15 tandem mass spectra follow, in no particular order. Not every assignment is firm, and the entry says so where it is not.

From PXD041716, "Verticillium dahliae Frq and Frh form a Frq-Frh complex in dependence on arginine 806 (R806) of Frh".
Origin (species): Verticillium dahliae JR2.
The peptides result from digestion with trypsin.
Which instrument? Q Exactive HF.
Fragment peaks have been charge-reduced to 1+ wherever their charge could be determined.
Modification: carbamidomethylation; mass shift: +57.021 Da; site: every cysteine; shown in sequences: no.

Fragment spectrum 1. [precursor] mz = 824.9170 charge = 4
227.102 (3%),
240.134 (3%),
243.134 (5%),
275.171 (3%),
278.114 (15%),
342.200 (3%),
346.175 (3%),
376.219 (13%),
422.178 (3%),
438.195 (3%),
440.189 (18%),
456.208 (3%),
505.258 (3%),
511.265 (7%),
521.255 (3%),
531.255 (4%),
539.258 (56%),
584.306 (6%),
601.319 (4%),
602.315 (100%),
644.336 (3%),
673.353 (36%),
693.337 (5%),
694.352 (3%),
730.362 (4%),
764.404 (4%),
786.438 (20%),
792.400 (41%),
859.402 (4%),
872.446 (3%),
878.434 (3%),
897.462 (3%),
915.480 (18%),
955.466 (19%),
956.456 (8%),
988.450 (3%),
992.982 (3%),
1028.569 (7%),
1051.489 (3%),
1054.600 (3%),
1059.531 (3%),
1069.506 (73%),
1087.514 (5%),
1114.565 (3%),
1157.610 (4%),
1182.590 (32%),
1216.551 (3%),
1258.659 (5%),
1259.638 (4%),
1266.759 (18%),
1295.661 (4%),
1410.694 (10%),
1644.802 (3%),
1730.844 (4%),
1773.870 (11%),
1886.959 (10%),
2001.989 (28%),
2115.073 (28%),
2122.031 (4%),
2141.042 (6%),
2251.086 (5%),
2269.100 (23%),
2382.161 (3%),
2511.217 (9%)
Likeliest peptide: no reliable match

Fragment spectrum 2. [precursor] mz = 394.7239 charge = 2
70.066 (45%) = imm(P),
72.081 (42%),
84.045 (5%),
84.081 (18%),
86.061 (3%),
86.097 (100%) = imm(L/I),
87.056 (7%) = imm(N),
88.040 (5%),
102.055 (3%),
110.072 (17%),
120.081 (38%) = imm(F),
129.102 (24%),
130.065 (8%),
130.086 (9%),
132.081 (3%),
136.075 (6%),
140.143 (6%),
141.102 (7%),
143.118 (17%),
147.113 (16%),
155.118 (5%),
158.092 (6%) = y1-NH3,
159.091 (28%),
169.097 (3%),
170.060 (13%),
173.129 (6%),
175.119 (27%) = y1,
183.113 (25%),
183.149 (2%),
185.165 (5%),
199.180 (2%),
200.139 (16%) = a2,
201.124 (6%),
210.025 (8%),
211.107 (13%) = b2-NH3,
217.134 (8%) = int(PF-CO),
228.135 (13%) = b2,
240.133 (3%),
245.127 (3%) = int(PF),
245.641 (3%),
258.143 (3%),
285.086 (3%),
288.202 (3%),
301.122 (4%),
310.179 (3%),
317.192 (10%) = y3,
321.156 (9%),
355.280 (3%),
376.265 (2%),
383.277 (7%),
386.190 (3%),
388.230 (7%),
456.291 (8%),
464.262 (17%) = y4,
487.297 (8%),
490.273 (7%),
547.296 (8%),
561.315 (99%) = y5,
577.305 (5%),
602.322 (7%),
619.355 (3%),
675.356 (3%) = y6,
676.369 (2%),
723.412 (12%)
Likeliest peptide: LNPFAAR
Certainty: 80%
Alternative assignments: none found

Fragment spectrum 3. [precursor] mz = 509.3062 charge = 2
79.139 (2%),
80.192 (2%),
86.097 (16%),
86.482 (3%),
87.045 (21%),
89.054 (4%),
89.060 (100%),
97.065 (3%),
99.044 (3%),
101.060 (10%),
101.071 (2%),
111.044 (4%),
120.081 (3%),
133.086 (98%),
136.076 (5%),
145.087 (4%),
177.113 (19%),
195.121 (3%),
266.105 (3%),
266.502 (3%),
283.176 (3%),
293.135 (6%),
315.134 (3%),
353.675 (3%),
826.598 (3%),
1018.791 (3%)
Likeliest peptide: no reliable match

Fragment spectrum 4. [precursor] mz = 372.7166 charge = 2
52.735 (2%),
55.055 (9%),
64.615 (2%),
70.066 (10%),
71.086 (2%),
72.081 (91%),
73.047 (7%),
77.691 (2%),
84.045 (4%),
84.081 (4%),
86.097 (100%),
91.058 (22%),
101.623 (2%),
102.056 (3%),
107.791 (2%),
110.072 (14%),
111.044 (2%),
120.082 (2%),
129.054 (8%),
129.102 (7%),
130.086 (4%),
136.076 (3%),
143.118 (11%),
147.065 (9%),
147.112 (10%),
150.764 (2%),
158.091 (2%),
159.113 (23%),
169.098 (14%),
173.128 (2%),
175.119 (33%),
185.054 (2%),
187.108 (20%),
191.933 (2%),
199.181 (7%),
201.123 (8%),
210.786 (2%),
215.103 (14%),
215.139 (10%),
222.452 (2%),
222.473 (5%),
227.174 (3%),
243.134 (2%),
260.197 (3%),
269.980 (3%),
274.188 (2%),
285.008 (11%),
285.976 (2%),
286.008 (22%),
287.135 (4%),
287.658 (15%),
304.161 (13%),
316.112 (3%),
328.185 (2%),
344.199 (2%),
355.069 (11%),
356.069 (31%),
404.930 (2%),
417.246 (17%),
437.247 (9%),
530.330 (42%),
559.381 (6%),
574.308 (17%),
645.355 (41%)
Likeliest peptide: not identified

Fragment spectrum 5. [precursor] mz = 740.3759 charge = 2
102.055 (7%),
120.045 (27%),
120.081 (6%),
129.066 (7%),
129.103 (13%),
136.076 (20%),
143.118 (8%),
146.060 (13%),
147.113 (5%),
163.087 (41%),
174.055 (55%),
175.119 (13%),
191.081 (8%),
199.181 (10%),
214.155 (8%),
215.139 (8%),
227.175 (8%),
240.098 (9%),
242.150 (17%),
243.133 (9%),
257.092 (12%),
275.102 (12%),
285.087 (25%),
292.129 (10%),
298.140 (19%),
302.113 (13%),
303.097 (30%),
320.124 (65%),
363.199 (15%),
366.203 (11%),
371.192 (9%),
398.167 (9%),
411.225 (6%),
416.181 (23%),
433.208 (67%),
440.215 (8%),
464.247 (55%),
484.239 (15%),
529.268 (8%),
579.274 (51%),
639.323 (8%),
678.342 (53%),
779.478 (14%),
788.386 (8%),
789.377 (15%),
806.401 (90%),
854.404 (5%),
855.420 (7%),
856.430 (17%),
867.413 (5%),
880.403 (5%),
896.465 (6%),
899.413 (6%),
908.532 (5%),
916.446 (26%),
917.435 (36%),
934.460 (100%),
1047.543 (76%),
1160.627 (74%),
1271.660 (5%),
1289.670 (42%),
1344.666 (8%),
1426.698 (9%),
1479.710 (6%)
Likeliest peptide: unidentified

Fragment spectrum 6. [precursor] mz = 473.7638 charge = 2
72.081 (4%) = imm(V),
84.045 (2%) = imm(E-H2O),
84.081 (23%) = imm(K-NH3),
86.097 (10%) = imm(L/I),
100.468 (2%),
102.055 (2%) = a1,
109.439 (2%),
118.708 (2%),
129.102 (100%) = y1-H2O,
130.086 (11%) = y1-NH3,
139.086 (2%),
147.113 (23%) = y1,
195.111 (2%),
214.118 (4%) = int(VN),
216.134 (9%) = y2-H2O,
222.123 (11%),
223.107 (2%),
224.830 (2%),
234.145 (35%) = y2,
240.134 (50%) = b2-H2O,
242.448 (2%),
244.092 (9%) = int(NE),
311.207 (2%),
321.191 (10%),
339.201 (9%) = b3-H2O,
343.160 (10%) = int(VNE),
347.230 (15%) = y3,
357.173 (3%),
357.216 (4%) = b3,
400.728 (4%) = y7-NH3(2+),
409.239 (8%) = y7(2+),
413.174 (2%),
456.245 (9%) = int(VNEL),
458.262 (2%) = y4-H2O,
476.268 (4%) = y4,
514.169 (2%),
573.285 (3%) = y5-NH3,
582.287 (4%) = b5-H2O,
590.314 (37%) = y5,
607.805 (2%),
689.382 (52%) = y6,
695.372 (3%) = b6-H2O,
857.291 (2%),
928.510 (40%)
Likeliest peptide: EKVNELSK
Certainty: 99%
Alternative assignments: none found

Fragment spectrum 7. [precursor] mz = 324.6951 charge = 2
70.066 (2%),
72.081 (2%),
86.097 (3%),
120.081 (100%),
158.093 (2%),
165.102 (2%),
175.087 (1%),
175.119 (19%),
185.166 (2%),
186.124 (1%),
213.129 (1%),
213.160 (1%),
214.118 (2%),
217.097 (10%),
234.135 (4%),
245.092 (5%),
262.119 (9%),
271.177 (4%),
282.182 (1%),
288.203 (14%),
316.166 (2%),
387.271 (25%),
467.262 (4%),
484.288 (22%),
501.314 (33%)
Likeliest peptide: no confident match

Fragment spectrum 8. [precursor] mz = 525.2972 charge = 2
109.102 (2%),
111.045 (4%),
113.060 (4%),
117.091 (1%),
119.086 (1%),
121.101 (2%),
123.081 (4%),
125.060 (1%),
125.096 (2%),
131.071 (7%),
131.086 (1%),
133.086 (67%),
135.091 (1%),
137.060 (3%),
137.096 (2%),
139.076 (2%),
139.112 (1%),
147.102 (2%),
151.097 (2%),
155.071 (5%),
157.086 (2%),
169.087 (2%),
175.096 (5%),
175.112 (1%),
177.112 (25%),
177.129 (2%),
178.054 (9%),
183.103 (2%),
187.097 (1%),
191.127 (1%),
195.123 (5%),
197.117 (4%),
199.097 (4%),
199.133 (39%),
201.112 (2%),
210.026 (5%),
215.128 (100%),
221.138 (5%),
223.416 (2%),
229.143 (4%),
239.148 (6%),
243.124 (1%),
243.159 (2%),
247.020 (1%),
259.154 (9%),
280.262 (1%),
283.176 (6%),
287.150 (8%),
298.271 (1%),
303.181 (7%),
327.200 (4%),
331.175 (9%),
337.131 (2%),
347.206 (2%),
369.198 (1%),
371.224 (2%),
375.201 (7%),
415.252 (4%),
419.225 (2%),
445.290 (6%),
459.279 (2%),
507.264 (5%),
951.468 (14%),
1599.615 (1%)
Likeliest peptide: not identified

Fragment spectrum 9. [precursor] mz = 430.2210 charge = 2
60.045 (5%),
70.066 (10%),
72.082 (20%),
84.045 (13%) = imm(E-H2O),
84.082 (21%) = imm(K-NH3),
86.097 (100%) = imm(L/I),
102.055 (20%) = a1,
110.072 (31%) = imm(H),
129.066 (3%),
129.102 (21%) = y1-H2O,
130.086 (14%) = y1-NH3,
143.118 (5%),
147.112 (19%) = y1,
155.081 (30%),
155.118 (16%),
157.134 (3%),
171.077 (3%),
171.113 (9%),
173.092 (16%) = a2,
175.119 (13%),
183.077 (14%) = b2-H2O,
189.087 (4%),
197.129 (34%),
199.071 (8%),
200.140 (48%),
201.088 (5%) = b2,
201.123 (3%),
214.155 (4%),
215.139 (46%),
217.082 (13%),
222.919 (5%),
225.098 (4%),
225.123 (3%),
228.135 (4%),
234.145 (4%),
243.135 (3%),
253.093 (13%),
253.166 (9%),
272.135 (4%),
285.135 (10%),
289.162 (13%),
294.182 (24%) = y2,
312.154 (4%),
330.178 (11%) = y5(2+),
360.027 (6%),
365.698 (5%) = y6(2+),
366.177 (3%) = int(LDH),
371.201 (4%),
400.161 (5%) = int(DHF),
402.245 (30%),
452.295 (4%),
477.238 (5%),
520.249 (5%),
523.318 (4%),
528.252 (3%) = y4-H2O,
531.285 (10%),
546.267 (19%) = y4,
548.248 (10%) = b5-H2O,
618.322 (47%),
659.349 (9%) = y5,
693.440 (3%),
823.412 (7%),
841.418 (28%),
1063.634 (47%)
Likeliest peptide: EALDHFK
Certainty: 80%
Alternative assignments: none found

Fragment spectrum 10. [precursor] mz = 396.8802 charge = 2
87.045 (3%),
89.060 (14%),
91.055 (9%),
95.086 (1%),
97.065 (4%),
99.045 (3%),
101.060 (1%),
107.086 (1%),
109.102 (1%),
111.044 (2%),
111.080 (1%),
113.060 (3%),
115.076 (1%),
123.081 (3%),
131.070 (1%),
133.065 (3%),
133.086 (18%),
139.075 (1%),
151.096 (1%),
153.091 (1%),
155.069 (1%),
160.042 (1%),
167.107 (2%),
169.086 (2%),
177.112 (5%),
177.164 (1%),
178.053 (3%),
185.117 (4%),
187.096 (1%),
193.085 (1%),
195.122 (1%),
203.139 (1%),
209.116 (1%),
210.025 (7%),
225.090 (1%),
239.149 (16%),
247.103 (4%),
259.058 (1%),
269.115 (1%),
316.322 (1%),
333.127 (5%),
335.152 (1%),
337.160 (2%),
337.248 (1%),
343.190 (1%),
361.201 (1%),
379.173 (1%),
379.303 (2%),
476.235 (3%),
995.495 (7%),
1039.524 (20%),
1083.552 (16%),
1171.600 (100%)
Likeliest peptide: not identified

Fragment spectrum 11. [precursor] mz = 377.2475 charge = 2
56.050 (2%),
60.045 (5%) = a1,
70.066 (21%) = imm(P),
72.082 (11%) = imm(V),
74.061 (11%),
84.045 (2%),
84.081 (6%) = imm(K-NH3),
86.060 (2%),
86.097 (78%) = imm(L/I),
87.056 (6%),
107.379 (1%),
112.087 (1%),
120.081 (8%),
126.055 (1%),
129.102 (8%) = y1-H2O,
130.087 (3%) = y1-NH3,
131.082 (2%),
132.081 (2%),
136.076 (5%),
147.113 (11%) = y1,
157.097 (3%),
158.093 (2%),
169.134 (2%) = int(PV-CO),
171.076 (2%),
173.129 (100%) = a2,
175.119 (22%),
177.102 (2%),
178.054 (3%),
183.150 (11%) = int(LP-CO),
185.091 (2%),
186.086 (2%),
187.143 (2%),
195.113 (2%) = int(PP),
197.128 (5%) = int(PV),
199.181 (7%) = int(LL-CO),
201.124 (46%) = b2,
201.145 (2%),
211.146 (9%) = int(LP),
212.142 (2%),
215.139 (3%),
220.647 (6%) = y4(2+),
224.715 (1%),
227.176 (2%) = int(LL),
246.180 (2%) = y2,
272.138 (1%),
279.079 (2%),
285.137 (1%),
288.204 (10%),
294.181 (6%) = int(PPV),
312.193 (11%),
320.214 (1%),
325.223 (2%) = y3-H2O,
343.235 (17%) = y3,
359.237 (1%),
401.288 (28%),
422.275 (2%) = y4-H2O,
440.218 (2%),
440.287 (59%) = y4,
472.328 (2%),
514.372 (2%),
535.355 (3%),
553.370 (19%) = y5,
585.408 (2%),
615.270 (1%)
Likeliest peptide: SLLPPVK
Certainty: 85%
Alternative assignments: none found

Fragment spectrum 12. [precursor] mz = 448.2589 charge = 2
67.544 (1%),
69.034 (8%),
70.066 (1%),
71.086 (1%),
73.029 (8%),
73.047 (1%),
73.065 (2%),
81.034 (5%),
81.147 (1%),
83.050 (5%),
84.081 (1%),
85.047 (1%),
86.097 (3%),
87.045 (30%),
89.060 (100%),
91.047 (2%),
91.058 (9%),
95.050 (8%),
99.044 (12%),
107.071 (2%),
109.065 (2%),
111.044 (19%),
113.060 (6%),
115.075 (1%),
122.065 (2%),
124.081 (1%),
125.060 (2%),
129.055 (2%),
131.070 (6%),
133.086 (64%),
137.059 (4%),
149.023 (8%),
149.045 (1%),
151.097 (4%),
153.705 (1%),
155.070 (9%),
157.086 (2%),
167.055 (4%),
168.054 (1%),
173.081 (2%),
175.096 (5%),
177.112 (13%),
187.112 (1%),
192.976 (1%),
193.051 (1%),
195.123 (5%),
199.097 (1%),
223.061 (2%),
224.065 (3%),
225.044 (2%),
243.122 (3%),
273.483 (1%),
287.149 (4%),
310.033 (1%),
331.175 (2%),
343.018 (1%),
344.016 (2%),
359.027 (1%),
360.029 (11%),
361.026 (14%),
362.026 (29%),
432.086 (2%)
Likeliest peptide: no confident match

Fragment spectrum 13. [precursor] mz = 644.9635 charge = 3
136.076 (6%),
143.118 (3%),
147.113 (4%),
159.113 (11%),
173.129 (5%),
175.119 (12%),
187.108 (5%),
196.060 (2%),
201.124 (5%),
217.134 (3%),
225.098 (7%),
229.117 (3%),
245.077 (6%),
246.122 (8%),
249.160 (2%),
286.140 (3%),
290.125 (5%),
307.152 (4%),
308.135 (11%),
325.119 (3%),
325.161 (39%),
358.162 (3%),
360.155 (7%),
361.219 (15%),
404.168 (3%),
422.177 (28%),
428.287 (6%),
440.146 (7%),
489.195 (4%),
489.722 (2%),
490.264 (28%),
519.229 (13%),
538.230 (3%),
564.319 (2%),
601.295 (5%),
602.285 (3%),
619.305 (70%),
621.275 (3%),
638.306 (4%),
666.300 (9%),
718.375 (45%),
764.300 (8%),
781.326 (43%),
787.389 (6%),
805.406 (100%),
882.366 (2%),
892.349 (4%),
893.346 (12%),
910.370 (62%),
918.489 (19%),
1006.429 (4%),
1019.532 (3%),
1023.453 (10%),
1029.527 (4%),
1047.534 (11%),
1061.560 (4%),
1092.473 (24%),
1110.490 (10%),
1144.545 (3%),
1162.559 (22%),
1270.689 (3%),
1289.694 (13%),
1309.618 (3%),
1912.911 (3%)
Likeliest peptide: no peptide assigned

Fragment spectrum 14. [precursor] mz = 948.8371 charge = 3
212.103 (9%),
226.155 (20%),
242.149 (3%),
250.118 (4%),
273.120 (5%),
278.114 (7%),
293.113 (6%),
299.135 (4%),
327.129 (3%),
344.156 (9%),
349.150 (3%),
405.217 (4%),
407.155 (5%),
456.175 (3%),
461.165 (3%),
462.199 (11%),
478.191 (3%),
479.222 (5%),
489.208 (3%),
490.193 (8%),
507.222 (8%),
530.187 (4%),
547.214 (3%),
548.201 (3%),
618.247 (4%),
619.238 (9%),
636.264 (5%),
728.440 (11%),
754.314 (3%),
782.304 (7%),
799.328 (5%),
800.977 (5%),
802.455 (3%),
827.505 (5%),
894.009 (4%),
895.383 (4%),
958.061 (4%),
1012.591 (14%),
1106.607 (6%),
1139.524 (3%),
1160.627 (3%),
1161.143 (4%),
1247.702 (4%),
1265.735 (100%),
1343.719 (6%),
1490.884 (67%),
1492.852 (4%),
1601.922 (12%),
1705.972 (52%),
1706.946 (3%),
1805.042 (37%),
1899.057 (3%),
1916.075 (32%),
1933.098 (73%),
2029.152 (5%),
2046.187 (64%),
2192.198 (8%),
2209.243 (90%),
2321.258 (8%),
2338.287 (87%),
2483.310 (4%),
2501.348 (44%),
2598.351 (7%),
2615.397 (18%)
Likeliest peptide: unidentified

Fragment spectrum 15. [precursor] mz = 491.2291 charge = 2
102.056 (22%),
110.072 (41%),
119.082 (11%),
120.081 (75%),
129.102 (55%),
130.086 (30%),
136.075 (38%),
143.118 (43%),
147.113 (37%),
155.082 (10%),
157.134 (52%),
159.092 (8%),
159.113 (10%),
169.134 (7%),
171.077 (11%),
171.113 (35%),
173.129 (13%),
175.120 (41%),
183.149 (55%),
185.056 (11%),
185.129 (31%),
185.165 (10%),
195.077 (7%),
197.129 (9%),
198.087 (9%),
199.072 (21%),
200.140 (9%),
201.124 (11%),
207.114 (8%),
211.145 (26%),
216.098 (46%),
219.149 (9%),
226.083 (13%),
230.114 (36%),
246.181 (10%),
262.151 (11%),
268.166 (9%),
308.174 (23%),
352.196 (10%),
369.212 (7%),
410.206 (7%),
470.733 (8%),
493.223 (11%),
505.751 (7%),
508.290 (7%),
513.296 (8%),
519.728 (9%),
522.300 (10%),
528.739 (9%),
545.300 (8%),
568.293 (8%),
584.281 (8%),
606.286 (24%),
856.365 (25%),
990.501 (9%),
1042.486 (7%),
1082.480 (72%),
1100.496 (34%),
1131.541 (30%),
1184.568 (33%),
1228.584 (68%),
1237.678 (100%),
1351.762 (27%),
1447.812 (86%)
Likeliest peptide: no reliable match